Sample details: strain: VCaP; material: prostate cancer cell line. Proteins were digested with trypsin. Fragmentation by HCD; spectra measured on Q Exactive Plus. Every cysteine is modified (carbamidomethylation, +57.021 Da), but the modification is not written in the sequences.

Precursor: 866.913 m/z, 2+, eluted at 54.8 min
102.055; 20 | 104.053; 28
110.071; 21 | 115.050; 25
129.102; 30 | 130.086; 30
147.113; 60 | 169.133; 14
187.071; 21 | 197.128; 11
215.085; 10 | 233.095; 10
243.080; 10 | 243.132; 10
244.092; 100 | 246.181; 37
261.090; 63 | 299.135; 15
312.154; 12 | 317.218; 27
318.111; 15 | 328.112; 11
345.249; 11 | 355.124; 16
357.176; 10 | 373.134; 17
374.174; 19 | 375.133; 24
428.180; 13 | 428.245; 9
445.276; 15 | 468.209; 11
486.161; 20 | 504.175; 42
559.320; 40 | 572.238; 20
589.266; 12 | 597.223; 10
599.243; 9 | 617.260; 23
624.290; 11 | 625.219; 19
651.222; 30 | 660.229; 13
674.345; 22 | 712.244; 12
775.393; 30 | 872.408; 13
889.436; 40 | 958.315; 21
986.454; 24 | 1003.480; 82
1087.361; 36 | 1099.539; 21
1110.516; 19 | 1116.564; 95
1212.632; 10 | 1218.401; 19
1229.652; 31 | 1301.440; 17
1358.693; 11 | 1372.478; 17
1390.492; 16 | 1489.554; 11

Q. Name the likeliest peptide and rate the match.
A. {"GGEMEILNNTDNQGIK": "firm, 99%"}

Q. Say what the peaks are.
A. E immonium 102.055, M immonium 104.053, b2 115.050, y1-H2O 129.102, y1-NH3 130.086, y1 147.113, internal-GE 187.071, internal-EM-CO 233.095, internal-EM-H2O 243.080, internal-EI 243.132, b3 244.092, internal-EM 261.090, y3 317.218, internal-GEM 318.111, internal-MEI 374.174, b4 375.133, y4 445.276, b5-H2O 486.161, b5 504.175, y5 559.320, a6 589.266, b6-H2O 599.243, b6 617.260, y6 674.345, y7 775.393, y8-NH3 872.408, y8 889.436, y9-NH3 986.454, y9 1003.480, y10-NH3 1099.539, y10 1116.564, y11 1229.652, y12 1358.693

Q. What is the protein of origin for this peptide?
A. Ras GTPase-activating-like protein IQGAP2 (IQGAP2, Q13576), residues 857 to 872.

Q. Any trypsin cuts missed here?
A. There are none.